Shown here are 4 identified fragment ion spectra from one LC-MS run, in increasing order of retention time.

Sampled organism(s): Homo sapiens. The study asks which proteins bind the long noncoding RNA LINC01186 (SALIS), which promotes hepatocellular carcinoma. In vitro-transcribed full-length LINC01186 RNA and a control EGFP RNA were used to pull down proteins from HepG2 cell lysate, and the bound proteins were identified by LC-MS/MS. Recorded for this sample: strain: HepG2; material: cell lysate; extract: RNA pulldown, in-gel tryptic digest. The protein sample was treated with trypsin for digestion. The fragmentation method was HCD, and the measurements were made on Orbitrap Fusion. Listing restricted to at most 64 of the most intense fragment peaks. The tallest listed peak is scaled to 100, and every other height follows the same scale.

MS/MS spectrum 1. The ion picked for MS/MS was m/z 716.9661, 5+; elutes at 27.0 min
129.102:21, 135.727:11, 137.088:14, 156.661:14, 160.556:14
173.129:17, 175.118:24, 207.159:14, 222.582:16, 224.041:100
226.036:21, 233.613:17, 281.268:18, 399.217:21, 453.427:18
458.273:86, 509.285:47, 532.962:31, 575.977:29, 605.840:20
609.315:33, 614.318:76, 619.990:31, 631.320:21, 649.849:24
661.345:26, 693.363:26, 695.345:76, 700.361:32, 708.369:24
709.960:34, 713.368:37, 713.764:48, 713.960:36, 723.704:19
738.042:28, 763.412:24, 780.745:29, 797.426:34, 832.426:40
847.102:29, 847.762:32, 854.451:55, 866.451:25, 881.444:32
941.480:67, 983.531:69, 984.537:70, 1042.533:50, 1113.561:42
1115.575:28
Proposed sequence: SRGPPRPRPAPAVGEAEDKENQQATSGPNQPSVR, probability 90%
Error: +1.4 ppm
Order taken from the database: S1-E15, K19-N21, N29-Q30, P31-V33
Peak labels: y4+ = 458.273; b18+++ = 614.318; b9-NH3+ = 984.537; y9+ = 941.480; y8+ = 854.451; y10+ = 1042.533; b15+++ = 509.285; y11+ = 1113.561; prec-H2O^5 = 713.368; y7+ = 797.426; y6+ = 700.361; b16+++ = 532.962; b17+++ = 575.977; b24+++ = 847.102; b22+++ = 780.745; b21+++ = 738.042; y1+ = 175.118; b15++ = 763.412; y7++ = 399.217

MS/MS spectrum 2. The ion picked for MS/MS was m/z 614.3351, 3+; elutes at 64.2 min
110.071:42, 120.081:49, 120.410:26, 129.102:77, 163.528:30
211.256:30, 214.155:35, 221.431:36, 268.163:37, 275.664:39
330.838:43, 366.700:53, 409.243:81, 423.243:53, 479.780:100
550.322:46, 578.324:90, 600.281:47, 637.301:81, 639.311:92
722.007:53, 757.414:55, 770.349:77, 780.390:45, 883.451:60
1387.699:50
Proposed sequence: AVRNHPGLLLMDTTFR, probability 90%
Error: +3.1 ppm
Order taken from the database: A1-H5, P6-G7, D12-T13, T14-R16
Peak labels: b9++ = 479.780; y5+ = 639.311; b5+ = 578.324; y6+ = 770.349; y7+ = 883.451; b7++ = 366.700; y3+ = 423.243; imm F = 120.081; a5+ = 550.322; imm H = 110.071

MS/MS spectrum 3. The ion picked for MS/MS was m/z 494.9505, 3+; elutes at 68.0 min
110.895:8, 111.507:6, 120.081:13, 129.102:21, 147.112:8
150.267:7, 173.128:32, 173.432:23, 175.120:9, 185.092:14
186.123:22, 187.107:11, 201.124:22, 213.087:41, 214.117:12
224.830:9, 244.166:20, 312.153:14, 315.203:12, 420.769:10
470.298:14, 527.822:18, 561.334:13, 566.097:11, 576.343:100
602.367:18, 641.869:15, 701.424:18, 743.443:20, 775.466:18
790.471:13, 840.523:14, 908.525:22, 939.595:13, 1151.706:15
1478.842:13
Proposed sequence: ISMPDVGLNLKAPK, probability 99%
Error: +1.4 ppm
Order taken from the database: I1-S2, G7-K11
Peak labels: y11++ = 576.343; int PD = 213.087; a2+ = 173.128; b2+ = 201.124; y1-H2O+ = 129.102; y2+ = 244.166; y10++ = 527.822; y12++ = 641.869; int PDV = 312.153; int PD-CO = 185.092; y9++ = 470.298; y8+ = 840.523; y9+ = 939.595; y3+ = 315.203; y8++ = 420.769; y1+ = 147.112

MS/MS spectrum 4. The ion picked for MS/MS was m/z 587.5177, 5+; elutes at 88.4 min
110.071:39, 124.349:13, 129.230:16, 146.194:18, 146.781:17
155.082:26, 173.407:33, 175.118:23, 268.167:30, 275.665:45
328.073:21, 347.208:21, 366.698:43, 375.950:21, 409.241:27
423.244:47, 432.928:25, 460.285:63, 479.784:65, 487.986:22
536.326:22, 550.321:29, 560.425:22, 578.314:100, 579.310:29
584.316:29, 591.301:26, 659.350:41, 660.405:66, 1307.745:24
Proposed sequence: AVRNHPGLLLMDTTFRDAHQSLLATR, probability 90%
Error: +2.3 ppm
Order taken from the database: A1-H5, P6-G7, M11-D12, T13-Q20, S21-L22, A24-T25
Peak labels: b5+ = 578.314; y6+ = 660.405; b9++ = 479.784; y4+ = 460.285; b8++ = 423.244; b7++ = 366.698; b12++ = 659.350; imm H = 110.071; int PGL = 268.167; a5+ = 550.321; int PG = 155.082; y1+ = 175.118; b10++ = 536.326; y3+ = 347.208